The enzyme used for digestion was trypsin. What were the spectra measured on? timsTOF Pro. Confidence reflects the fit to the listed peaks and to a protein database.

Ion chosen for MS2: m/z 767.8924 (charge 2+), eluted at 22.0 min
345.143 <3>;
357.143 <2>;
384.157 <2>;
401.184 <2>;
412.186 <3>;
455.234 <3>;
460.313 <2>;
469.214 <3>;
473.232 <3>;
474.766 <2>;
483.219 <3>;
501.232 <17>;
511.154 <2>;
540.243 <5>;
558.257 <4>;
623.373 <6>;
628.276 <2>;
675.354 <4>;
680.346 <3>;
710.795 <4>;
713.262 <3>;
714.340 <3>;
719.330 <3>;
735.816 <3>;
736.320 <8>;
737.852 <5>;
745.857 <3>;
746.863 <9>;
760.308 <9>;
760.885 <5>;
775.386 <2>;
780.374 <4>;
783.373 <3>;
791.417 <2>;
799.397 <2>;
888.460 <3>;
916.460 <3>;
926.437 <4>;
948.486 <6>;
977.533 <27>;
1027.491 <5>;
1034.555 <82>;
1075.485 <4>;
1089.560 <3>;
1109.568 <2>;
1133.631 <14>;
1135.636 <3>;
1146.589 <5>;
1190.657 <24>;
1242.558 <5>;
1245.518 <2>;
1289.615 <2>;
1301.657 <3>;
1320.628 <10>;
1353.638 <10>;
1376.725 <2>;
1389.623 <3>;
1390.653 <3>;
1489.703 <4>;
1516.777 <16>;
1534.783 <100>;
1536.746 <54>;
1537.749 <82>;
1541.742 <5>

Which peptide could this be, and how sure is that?
1. ASGEGVGPQEYTLVK (prob. 99%)

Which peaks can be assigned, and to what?
345.143 b4, 384.157 b5-H2O, 412.186 internal-GPQE, 460.313 y4, 483.219 b6-H2O, 501.232 b6, 540.243 b7-H2O, 558.257 b7, 623.373 y5, 680.346 y13-NH3++, 783.373 b9, 977.533 y8, 1034.555 y9, 1075.485 b11, 1133.631 y10, 1190.657 y11, 1289.615 b13, 1301.657 y12-H2O, 1376.725 y13, 1534.783 p